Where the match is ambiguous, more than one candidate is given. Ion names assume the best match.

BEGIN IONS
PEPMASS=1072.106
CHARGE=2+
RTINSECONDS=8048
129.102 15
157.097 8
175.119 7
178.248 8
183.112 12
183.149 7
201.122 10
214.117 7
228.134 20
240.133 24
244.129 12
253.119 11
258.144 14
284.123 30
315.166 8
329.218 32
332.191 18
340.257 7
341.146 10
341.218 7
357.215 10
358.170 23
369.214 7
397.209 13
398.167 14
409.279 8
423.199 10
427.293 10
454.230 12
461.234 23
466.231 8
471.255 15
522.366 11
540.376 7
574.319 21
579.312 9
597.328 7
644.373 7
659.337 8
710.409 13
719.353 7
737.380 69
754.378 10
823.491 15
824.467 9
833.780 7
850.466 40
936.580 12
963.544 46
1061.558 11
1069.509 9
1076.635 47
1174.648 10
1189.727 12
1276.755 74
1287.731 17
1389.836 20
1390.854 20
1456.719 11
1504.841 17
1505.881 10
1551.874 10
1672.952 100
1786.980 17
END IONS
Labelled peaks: 332.19 y3 | 461.23 y4 | 574.32 y5 | 737.38 y6 | 850.47 y7 | 963.54 y8 | 1076.64 y9 | 1189.73 y10 | 1276.76 y11 | 1389.84 y12 | 1504.84 y13 | 1672.95 y15 | 1786.98 y16 | 201.12 b2 | 258.14 b3 | 357.22 b4 | 471.26 b5 | 754.38 b8 | 129.10 y1-18 | 315.17 y3-17 | 183.11 b2-18 | 240.13 b3-18 | 454.23 b5-17 | 1551.87 b15-18 | 329.22 a4 | 157.10 int. GV | 214.12 int. VN | 244.13 int. SGV | 284.12 int. PAD | 340.26 int. ILL | 358.17 int. SGVN | 397.21 int. PADI | 398.17 int. NPAD | 427.29 int. ISIL
Leading candidate: ISGVNPADISILLIYLEQGK
Posterior probability: 0.99
Competing matches: none
Monoisotopic mass: 2142.1936 Da | Cleavages seen: 15 of 19 | Protein match: tRNA uridine 5-carboxymethylaminomethyl modification enzyme MnmG (mnmG, P64229) | Location: 600-619 | Observed mass: 2142.197 Da

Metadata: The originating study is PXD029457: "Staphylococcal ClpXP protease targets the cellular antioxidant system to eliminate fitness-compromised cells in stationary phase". The sample analysed here came from Staphylococcus aureus. Proteins were subjected to digestion with trypsin. MS used: Orbitrap Fusion Lumos.